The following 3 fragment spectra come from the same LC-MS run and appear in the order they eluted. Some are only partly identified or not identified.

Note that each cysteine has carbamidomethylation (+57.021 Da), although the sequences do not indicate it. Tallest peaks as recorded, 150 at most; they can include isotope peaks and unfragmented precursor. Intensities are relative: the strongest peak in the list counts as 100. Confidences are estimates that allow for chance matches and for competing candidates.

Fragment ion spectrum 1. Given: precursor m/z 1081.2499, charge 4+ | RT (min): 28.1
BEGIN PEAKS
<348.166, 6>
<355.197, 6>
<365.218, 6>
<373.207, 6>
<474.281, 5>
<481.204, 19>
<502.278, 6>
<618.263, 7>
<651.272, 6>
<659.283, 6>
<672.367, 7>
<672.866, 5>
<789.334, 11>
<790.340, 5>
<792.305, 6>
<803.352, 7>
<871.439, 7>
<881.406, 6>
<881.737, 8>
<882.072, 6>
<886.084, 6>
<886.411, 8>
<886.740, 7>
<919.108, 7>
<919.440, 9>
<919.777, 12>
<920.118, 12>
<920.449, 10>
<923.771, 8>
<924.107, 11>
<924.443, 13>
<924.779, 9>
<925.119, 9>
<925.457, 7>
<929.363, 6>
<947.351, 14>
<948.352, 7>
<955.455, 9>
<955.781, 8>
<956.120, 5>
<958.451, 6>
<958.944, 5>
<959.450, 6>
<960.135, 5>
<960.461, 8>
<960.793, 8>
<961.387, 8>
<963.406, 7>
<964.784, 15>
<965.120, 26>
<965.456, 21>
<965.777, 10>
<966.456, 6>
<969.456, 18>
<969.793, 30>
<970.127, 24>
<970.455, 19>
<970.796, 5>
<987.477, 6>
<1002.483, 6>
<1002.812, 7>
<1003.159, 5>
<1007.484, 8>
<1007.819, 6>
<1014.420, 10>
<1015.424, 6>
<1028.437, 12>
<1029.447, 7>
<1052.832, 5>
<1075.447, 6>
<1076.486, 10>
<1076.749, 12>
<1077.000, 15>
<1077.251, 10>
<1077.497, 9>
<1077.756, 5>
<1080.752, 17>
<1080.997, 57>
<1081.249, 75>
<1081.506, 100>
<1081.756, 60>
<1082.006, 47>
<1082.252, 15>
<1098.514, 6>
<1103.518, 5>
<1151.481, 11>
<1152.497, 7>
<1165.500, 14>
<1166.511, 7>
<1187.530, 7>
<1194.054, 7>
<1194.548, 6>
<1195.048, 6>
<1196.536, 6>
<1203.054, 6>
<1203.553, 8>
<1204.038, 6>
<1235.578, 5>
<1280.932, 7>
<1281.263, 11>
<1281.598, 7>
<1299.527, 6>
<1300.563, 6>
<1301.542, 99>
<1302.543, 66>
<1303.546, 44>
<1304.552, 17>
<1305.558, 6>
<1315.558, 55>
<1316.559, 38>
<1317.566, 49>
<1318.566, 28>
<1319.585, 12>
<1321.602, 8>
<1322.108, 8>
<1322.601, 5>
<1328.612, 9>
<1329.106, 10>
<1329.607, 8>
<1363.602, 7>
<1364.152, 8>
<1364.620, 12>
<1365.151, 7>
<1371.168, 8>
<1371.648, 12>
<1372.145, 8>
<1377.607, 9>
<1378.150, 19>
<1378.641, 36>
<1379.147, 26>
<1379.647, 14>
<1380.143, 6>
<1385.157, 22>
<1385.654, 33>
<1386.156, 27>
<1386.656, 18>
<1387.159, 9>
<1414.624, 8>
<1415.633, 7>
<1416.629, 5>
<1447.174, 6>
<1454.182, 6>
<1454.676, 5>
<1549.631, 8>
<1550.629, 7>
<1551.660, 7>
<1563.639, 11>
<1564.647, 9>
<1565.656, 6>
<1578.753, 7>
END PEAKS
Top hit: HVEDHCHVHPDADGYRPPVATPPGIHIPEK(me)CGYCSFR 25%; else HVEDHCHVHPDADGYRPPVATPPGIHIPE(me)KCGYCSFR 15%
Localization is not certain.
Measured neutral mass: 4320.970 Da
Ions assigned (first sequence): 348.166 (b3-H2O); 365.218 (internal PPVA); 481.204 (b4); 502.278 (internal PPGIH); 618.263 (b5); 659.283 (y10++); 789.334 (y6); 790.340 (y6 13C); 881.406 (b24+++); 881.737 (b24+++ 13C); 882.072 (b24+++ 13C2); 919.108 (b25+++); 919.440 (b25+++ 13C); 919.777 (b25+++ 13C2); 920.118 (b25+++ 13C3); 963.406 (b16++); 964.784 (b26+++); 965.120 (b26+++ 13C); 965.456 (b26+++ 13C2); 1002.483 (b27+++); 1002.812 (b27+++ 13C); 1014.420 (b8); 1015.424 (b8 13C); 1076.749 (parent-H2O++++); 1077.000 (parent-H2O++++ 13C); 1077.251 (parent-H2O++++ 13C2); 1077.497 (parent-H2O++++ 13C3); 1081.249 (parent++++); 1081.506 (parent++++ 13C); 1081.756 (parent++++ 13C2); 1082.006 (parent++++ 13C3); 1103.518 (y29+++); 1151.481 (b9); 1187.530 (b21-NH3++); 1235.578 (y32+++); 1300.563 (y10-NH3); 1317.566 (y10); 1318.566 (y10 13C); 1321.602 (b24++); 1322.108 (b24++ 13C); 1322.601 (b24++ 13C2); 1378.150 (b25++); 1378.641 (b25++ 13C); 1379.147 (b25++ 13C2); 1379.647 (b25++ 13C3); 1549.631 (b13); 1550.629 (b13 13C)

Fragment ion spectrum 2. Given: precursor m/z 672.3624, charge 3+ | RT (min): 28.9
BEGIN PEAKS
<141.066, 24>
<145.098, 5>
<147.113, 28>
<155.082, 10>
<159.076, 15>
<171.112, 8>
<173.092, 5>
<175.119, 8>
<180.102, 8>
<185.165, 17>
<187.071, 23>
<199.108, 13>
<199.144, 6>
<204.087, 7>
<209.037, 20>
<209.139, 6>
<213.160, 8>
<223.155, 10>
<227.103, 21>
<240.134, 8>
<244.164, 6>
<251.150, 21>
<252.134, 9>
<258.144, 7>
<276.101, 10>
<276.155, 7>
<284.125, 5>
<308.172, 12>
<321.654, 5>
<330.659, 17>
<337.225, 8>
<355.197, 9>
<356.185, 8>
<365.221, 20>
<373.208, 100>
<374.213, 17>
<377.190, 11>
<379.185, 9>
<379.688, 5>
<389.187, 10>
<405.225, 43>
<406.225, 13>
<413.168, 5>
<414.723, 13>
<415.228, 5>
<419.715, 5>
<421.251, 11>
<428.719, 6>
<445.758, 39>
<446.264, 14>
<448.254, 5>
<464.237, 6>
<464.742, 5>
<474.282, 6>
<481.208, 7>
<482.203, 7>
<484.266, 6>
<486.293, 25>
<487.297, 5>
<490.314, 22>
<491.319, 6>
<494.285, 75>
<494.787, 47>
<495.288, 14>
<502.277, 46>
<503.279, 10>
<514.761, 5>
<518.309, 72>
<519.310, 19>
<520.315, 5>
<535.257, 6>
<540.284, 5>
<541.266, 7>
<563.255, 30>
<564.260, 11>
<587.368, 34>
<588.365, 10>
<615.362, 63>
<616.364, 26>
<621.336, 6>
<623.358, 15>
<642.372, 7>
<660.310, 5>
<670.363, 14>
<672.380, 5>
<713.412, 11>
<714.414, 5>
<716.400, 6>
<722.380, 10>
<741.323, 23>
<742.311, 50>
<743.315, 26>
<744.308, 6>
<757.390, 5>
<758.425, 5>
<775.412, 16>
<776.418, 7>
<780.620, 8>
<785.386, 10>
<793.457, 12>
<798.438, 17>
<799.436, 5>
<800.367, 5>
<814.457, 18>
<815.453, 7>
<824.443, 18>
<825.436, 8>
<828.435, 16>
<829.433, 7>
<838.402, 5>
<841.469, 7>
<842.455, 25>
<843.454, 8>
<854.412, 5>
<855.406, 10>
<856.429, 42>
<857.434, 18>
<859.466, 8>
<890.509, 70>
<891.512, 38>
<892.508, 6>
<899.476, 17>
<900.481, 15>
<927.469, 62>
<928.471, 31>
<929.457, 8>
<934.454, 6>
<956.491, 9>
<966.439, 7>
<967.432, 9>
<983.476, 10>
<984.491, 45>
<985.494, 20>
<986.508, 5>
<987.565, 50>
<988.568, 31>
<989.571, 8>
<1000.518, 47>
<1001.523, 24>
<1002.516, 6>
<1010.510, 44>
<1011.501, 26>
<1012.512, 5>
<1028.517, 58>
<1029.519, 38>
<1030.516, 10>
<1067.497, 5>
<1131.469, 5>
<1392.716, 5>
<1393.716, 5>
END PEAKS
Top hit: ADGYRPPVATPPGIHIPEK 99%
Formula: C92H143N25O26
Theoretical neutral mass: 2014.0636 Da
Measured neutral mass: 2014.065 Da
Ions assigned: 145.098 (internal AT-CO); 147.113 (y1); 155.082 (internal PG); 159.076 (a2); 171.112 (internal VA); 173.092 (internal AT); 187.071 (b2); 199.108 (internal TP); 223.155 (internal IH-CO); 227.103 (internal PE); 251.150 (internal IH); 252.134 (internal PPG); 258.144 (y2-H2O); 276.155 (y2); 308.172 (internal GIH); 321.654 (b6-H2O++); 330.659 (b6++); 355.197 (y3-H2O); 356.185 (y3-NH3); 365.221 (internal PPVA); 373.208 (y3); 374.213 (y3 13C); 377.190 (internal GYR); 379.185 (b7++); 379.688 (b7++ 13C); 405.225 (internal PGIH); 406.225 (internal PGIH 13C); 419.715 (b8-H2O++); 428.719 (b8++); 445.758 (y8++); 464.237 (b9++); 464.742 (b9++ 13C); 486.293 (y4); 487.297 (y4 13C); 494.285 (y9++); 494.787 (y9++ 13C); 495.288 (y9++ 13C2); 502.277 (internal PPGIH); 503.279 (internal PPGIH 13C); 514.761 (b10++); 518.309 (internal PGIHI); 519.310 (internal PGIHI 13C); 520.315 (internal PGIHI 13C2); 563.255 (b5); 564.260 (b5 13C); 615.362 (internal PPGIHI); 616.364 (internal PPGIHI 13C); 660.310 (b6); 793.457 (y7); 828.435 (a8); 829.433 (a8 13C); 856.429 (b8); 857.434 (b8 13C); 890.509 (y8); 891.512 (y8 13C); 892.508 (y8 13C2); 899.476 (a9); 900.481 (a9 13C); 927.469 (b9); 928.471 (b9 13C); 987.565 (y9); 988.568 (y9 13C); 989.571 (y9 13C2); 1000.518 (a10); 1001.523 (a10 13C); 1010.510 (b10-H2O); 1028.517 (b10); 1029.519 (b10 13C); 1030.516 (b10 13C2); 1392.716 (b14); 1393.716 (b14 13C)

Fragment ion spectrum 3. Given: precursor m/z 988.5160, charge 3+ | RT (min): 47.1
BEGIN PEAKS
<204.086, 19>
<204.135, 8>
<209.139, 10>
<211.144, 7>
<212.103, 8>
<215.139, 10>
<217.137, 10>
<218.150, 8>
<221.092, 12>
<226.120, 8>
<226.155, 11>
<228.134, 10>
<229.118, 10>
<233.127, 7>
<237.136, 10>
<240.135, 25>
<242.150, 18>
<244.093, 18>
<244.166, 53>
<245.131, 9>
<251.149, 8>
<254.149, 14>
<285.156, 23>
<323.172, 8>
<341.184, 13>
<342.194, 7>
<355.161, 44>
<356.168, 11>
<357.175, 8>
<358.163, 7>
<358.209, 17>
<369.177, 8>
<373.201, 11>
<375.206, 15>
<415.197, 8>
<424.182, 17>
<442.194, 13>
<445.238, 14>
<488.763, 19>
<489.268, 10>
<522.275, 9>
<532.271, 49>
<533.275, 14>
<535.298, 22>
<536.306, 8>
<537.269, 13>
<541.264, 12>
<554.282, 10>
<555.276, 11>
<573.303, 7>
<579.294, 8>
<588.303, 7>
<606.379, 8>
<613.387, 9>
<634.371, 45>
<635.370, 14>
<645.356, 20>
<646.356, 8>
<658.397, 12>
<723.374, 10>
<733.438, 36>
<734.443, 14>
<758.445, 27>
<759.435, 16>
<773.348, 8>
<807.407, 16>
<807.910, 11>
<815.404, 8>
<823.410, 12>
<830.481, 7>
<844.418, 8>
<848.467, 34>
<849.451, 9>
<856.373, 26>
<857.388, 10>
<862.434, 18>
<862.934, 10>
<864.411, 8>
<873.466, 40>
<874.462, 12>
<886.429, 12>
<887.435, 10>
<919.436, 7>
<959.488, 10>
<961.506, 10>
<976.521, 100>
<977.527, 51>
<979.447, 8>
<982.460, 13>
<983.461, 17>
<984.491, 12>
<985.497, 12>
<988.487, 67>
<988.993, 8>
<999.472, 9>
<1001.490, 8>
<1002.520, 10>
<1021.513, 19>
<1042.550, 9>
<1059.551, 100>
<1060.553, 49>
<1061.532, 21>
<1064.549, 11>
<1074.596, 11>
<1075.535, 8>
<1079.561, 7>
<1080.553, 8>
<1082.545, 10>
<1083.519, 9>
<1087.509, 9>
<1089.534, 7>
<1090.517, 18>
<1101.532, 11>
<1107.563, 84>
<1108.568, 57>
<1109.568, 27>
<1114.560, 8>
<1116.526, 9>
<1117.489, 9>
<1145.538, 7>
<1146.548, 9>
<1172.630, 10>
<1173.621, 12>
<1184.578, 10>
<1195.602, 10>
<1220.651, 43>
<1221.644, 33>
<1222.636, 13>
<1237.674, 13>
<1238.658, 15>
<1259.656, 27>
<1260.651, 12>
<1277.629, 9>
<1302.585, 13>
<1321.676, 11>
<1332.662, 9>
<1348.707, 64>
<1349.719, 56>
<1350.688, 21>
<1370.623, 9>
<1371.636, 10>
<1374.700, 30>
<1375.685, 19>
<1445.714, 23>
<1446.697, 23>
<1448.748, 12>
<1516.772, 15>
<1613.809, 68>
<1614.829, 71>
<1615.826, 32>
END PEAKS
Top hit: NGIIHVVDQMLQPAADSIWDLLSSNPK with an M+2 precursor 99%
Formula: C131H209N35O41S
Theoretical neutral mass: 2960.5066 Da
Measured neutral mass: 2962.526 Da (M+2 peak)
Ions assigned: 209.139 (internal HV-CO); 212.103 (internal NP); 217.137 (internal ML-CO); 226.120 (internal QP); 226.155 (y2-H2O); 229.118 (internal DL); 237.136 (internal HV); 240.135 (internal PAA); 242.150 (internal LQ); 244.093 (internal DQ); 244.166 (y2); 245.131 (internal ML); 251.149 (internal IH); 285.156 (b3); 341.184 (y3-NH3); 355.161 (internal PAAD); 356.168 (internal PAAD 13C); 358.209 (y3); 415.197 (internal IWD); 442.194 (internal PAADS); 445.238 (y4); 488.763 (b9++); 489.268 (b9++ 13C); 532.271 (y5); 533.275 (y5 13C); 535.298 (b5); 536.306 (b5 13C); 554.282 (b10++); 555.276 (internal PAADSI); 634.371 (b6); 635.370 (b6 13C); 645.356 (y6); 646.356 (y6 13C); 723.374 (b13++); 733.438 (b7); 734.443 (b7 13C); 758.445 (y7); 807.407 (y15++); 807.910 (y15++ 13C); 848.467 (b8); 862.434 (y16-H2O++); 862.934 (y16-H2O++ 13C); 873.466 (y8); 886.429 (b17-H2O++); 959.488 (b9-NH3); 976.521 (b9); 977.527 (b9 13C); 984.491 (y18-H2O++); 1059.551 (y9); 1060.553 (y9 13C); 1079.561 (a10); 1089.534 (b10-H2O); 1090.517 (b10-NH3); 1107.563 (b10); 1108.568 (b10 13C); 1109.568 (b10 13C2); 1172.630 (y10); 1220.651 (b11); 1221.644 (b11 13C); 1259.656 (y11); 1260.651 (y11 13C); 1348.707 (b12); 1349.719 (b12 13C); 1350.688 (b25-H2O++); 1374.700 (y12); 1445.714 (y13); 1516.772 (b14); 1613.809 (y15)

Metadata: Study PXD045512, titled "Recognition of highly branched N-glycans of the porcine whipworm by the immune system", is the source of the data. The sample was obtained from Trichuris suis. Protease used: trypsin. Instrument for these spectra: Q Exactive.